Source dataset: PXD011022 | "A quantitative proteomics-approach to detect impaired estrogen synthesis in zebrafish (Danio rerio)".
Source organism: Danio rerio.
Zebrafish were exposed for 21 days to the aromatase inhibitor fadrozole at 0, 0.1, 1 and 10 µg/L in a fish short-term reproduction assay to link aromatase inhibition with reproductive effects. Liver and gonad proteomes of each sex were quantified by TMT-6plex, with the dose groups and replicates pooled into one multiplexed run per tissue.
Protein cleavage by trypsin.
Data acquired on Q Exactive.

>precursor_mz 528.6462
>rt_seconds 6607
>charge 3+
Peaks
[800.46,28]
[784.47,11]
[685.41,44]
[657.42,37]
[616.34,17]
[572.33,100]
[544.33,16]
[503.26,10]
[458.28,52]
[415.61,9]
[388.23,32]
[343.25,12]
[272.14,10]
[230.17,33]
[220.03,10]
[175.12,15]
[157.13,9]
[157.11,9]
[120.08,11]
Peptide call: (tmt)-LDNLVAILDVNR
Assignment confidence: almost certain, 99%
Could also be: none
Modified residues: a TMT 6/10/11-plex tag on the N-terminus; Theoretical neutral mass: 1582.9245 Da; Mass error: -4.9 ppm; Protein match: transketolase (tktb, Q6PHI8); Position in protein: 174-185; Species: Danio rerio; Measured neutral mass: 1582.917 Da; Order not shown by the fragments: A6-I7, V10-N11
Peak labels: b3 572.33, b2 458.28, b4 685.41, a4 657.42, cleaved tag 230.17, y3 388.23, y7 800.46, y5 616.34, a3 544.33, y1 175.12, b1 343.25, b5 784.47, y2-NH3 272.14, y4 503.26, y1-H2O 157.11